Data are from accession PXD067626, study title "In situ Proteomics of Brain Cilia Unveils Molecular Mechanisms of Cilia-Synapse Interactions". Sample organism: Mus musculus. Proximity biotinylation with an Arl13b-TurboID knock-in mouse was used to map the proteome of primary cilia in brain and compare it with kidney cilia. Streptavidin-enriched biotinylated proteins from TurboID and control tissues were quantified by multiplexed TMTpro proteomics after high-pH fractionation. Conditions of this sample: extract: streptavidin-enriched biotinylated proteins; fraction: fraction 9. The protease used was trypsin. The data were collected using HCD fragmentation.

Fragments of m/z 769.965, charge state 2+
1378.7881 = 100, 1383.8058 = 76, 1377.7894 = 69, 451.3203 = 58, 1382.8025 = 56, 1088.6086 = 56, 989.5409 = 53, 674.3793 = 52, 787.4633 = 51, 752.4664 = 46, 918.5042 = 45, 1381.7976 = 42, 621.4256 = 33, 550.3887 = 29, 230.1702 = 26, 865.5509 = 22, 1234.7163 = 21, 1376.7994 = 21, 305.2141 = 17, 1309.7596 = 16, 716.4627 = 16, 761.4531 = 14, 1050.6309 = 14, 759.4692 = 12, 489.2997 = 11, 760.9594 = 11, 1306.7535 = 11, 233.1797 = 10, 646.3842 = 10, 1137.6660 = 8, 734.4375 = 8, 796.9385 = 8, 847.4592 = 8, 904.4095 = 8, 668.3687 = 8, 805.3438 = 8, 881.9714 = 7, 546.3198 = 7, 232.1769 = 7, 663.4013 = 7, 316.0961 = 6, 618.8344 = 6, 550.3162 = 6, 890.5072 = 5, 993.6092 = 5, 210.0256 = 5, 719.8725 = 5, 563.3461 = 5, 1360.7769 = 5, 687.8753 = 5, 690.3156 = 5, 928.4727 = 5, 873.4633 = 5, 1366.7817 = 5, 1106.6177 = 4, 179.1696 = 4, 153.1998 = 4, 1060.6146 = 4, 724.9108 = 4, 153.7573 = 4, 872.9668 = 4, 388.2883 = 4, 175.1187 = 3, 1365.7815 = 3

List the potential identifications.
(tmtpro)-PSGQIMAVK(tmtpro)
Confidence: 99%

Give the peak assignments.
451.3203 y1 | 550.3887 y2 | 621.4256 y3 | 752.4664 y4 | 865.5509 y5 | 993.6092 y6 | 1050.6309 y7 | 1137.6660 y8 | 489.2997 b2 | 546.3198 b3 | 674.3793 b4 | 787.4633 b5 | 918.5042 b6 | 989.5409 b7 | 1088.6086 b8 | 646.3842 a4 | 759.4692 a5 | 890.5072 a6 | 1060.6146 a8 | 760.9594 prec-H2O^2 | 761.4531 prec-NH3^2 | 305.2141 tag ion

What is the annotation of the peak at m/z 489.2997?
That's b2 at m/z 489.2997, in other words the first 2 residues (PS), charge 1+.

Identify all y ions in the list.
y1, y2, y3, y4, y5, y6, y7 and y8.

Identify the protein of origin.
Dual specificity mitogen-activated protein kinase kinase 4 (Map2k4, P47809), residues 121 to 129 (shared; other genes: 2).